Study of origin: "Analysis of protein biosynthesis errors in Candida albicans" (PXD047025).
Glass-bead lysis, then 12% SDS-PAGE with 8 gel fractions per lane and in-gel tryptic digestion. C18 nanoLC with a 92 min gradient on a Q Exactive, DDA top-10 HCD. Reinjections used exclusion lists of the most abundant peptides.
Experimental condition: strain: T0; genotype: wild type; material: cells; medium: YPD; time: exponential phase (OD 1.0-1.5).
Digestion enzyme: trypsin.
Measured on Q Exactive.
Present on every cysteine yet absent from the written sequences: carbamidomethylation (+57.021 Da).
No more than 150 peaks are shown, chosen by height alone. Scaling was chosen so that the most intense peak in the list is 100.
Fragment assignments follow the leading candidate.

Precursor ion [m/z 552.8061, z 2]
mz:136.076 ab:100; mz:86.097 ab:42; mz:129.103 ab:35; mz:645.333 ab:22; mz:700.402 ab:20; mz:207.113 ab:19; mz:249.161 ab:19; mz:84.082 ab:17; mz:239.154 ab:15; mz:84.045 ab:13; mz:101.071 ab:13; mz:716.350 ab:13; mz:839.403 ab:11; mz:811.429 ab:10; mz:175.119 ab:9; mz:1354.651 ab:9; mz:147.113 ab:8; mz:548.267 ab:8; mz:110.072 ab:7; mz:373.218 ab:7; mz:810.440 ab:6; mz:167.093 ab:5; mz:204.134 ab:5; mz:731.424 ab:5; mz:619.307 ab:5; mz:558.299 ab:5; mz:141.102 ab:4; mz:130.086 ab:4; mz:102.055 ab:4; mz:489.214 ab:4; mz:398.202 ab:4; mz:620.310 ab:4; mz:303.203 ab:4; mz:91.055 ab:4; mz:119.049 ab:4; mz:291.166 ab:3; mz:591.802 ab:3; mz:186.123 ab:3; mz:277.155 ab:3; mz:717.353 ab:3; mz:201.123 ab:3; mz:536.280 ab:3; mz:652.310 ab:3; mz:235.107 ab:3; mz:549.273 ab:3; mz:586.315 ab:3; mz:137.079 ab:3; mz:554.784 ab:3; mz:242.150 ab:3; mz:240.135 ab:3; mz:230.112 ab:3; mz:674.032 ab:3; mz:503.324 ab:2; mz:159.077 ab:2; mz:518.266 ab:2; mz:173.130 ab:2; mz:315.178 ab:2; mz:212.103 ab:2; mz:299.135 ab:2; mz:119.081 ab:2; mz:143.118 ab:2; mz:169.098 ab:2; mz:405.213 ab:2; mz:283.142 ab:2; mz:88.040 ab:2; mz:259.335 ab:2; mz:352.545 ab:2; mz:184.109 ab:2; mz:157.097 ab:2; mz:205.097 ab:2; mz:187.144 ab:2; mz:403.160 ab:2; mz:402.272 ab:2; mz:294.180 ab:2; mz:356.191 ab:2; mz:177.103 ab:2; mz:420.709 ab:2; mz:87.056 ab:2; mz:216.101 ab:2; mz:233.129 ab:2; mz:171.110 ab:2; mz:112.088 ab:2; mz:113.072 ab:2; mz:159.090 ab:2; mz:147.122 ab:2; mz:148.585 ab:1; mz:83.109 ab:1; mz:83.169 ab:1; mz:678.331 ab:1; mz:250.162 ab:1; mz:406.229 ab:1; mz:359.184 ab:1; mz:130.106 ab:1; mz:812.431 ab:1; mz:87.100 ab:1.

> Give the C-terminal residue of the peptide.
K, lysine.

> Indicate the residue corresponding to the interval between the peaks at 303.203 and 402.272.
The difference is 99.069, which corresponds to valine (V), residue mass 99.068.

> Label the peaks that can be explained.
147.113 is y1 +K, 204.134 is y2 +G, 303.203 is y3 +V, 402.272 is y4 +V, 700.402 is y7 +PNS, 277.155 is b2 +YL, 405.213 is b3 +Q, 129.103 is y1-H2O, 130.086 is y1-NH3, 186.123 is y2-H2O, 586.315 is y6-NH3, 810.440 is y8-H2O, 811.429 is y8-NH3, 249.161 is a2, 299.135 is internal-PNS, 398.202 is internal-PNSV, 84.045 is Q-NH3 immonium, 84.082 is K-NH3 immonium, 86.097 is L/I immonium, 87.056 is N immonium, 101.071 is Q immonium, 136.076 is Y immonium, 87.100 is L/I immonium 13C, 130.106 is y1-H2O 13C, 137.079 is Y immonium 13C, 250.162 is a2 13C, 812.431 is y8-NH3 13C

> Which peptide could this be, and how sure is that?
YLQPNSVVGK (confidence 0.99)

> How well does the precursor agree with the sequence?
m/z (calc) = 552.8060; error = +0.1 ppm.

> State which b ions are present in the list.
b2 and b3.

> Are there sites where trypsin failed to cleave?
None.